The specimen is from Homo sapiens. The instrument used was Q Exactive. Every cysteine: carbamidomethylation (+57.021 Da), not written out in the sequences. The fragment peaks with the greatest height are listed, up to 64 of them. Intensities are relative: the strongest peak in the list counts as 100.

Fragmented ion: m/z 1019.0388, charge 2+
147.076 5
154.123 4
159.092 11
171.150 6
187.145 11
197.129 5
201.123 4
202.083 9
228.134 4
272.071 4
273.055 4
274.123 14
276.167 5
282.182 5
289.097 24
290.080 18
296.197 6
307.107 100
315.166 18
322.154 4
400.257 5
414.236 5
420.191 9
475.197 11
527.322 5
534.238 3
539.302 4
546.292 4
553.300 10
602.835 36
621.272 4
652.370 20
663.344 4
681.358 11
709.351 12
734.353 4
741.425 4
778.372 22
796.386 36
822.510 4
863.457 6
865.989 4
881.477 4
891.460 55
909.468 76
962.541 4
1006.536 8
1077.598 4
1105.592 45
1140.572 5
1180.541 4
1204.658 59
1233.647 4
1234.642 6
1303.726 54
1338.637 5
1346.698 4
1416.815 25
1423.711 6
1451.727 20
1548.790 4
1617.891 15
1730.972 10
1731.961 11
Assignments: 147.076 is y_1+ | 307.107 is y_2+ | 420.191 is y_3+ | 534.238 is y_4+ | 621.272 is y_5+ | 734.353 is y_6+ | 709.351 is b_6+ | 796.386 is b_7+ | 909.468 is b_8+ | 1006.536 is b_9+ | 1105.592 is b_10+ | 553.300 is b_10++ | 1204.658 is b_11+ | 602.835 is b_11++ | 1303.726 is b_12+ | 652.370 is b_12++ | 1416.815 is b_13+ | 1617.891 is b_15+ | 1730.972 is b_16+ | 865.989 is b_16++ | 289.097 is y_2-H2O+ | 290.080 is y_2-NH3+ | 778.372 is b_7-H2O+ | 891.460 is b_8-H2O+ | 201.123 is a_2+ | 681.358 is a_6+ | 881.477 is a_8+ | 1077.598 is a_10+ | 197.129 is internal PV | 202.083 is internal SN | 228.134 is internal NI | 274.123 is internal IC | 296.197 is internal PVV | 315.166 is internal ISN | 414.236 is internal VISN | 475.197 is internal SNIC | 1731.961 is b_16+ isotope
Ranked matches:
- IDLETHSLPVVVISNICQ, probability 0.99
Calculated mass: 2036.0612 Da
Precursor mass error: +0.9 ppm
Matched intensity: 84%
Backbone bonds with an ion: 12 of 17
Protein: Signal transducer and activator of transcription 3 (STAT3, P40763)
Location: 452-469
Precursor neutral mass: 2036.063 Da
Stretches of unproven order: I1-H6